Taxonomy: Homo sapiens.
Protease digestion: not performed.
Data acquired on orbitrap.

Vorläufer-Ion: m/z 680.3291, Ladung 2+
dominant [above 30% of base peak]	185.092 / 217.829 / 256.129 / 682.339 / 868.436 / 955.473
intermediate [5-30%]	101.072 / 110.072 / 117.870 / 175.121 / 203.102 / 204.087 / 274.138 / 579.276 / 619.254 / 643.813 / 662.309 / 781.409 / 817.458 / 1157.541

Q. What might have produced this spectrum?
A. TTAMSSVGANHQR
Confidence: confident
Other candidates: none close

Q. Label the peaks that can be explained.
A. 955.473 -> y9, 682.339 -> y6, 185.092 -> b2-H2O, 868.436 -> y8, 256.129 -> b3-H2O, 1157.541 -> y11, 781.409 -> y7, 175.121 -> y1, 203.102 -> b2, 579.276 -> y11++, 274.138 -> b3, 110.072 -> immonium H

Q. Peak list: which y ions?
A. y1, y6, y7, y8, y9 and y11.